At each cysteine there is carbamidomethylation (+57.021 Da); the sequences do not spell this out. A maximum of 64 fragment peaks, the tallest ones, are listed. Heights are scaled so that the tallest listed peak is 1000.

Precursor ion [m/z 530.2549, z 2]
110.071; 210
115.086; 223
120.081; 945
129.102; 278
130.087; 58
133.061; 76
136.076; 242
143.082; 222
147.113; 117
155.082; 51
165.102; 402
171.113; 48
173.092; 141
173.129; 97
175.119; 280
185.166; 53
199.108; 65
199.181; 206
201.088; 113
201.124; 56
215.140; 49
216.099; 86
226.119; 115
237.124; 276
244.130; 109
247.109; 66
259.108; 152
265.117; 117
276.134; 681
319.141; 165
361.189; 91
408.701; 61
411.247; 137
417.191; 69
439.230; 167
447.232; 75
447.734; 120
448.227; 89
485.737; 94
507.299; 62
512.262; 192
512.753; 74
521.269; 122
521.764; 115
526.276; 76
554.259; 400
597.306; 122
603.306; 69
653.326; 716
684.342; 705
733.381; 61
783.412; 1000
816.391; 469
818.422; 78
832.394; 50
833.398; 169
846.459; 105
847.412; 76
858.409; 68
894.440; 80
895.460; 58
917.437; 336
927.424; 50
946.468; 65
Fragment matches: y1 +R (175.119), y3 +TY (439.230), y4 +D (554.259), y5 +V (653.326), y6 +Y (816.391), y6++ (408.701), y7 +T (917.437), b2 +AA (143.082), b3 +T (244.130), y8-H2O++ (485.737), b3-H2O (226.119), a2 (115.086), imm. Y (136.076)
Call: AATYVDTYR
Estimated confidence: 0.90
Not ruled out: none close
Modified residues: none
Calculated monoisotopic mass: 1058.5033 Da
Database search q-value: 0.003

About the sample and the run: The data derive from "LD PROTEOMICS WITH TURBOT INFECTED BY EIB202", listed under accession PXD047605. Organism of origin: Scophthalmus maximus. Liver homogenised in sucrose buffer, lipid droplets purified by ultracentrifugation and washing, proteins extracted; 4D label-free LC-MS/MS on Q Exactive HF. Sample conditions: material: liver lipid droplets; time: 48 hours post-injection; treatment: PBS injection (control). Proteolysis was carried out with trypsin. Spectra were recorded on Q Exactive HF using HCD fragmentation.